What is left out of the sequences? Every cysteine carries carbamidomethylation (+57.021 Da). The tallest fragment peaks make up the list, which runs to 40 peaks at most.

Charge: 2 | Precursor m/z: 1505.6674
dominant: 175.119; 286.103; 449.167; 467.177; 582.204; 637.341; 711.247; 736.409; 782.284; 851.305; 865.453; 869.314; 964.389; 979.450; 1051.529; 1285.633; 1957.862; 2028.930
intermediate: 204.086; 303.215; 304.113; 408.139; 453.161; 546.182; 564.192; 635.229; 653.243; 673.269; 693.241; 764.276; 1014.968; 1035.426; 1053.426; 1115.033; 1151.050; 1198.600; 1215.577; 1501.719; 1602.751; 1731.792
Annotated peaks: 175.119 [y(1)]; 286.103 [b(3)-H2O]; 303.215 [y(2)]; 304.113 [b(3)]; 408.139 [internal YDE]; 449.167 [b(4)-H2O]; 453.161 [internal SSYD]; 467.177 [b(4)]; 564.192 [b(5)-H2O]; 582.204 [b(5)]; 637.341 [y(5)]; 673.269 [internal PEETTD]; 693.241 [b(6)-H2O]; 711.247 [b(6)]; 736.409 [y(6)]; 764.276 [b(7)-H2O]; 782.284 [b(7)]; 851.305 [b(8)-H2O]; 865.453 [y(7)]; 869.314 [b(8)]; 964.389 [b(9)-H2O]; 979.450 [y(16)^2]; 1014.968 [y(17)^2]; 1035.426 [b(10)-H2O]; 1051.529 [y(8)]; 1115.033 [y(19)^2]; 1198.600 [y(9)]; 1285.633 [y(10)]; 1501.719 [y(12)]; 1602.751 [y(13)]; 1731.792 [y(14)]; 2028.930 [y(17)]
Interpretation: [Acetyl]-SSSYDEASLAPEETTDSFWEVGNYKR
Match confidence: very strong, 99%
Theoretical neutral mass: 3009.3152 Da | Mass error: +1.7 ppm | Explained intensity: 83% | Bonds covered: 19 of 25 | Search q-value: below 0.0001 | Source protein: Protein kinase C and casein kinase substrate in neurons protein 1 (PACSIN1, Q9BY11) | Location: 2-27 | Measured neutral mass: 3009.320 Da

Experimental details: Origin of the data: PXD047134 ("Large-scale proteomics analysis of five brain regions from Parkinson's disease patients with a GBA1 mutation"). The biological source of the sample is Homo sapiens. Sample details: material: brain tissue; clinical group: idiopathic Parkinson's disease. Peptides were generated by digestion with trypsin. The instrument in this experiment was Q Exactive HF; ions were fragmented by HCD.